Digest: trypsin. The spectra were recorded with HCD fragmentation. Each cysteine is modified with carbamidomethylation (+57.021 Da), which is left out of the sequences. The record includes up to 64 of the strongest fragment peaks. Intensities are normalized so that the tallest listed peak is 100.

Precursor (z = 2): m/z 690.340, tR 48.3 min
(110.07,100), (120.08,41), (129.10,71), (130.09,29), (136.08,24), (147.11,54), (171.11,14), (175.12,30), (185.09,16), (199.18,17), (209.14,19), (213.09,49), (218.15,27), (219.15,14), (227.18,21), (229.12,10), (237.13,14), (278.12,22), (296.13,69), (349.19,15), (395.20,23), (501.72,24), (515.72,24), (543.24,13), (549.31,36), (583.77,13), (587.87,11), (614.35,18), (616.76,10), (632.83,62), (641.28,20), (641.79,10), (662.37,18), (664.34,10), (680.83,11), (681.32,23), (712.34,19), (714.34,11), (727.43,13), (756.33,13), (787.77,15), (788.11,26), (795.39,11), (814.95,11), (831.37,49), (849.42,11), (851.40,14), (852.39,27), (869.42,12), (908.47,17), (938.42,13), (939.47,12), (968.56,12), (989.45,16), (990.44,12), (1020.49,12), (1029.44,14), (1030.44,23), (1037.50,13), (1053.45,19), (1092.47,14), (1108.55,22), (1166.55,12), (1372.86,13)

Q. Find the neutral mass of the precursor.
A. 1378.665 Da, calculated as (m/z − 1.00728) × 2.

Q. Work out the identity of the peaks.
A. 120.08 = immonium F, 175.12 = y1, 549.31 = y4, 632.83 = y10^2, 664.34 = y5, 681.32 = parent-H2O^2, 831.37 = b7, 908.47 = y7, 1020.49 = y8-NH3, 1037.50 = y8, 1092.47 = b9, 1108.55 = y9

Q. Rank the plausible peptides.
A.
* DRAEMIDFNIR (0.99)

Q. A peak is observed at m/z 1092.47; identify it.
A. The identity of the m/z 1092.47 peak is b9: the first 9 residues (DRAEMIDFN), charge 1+.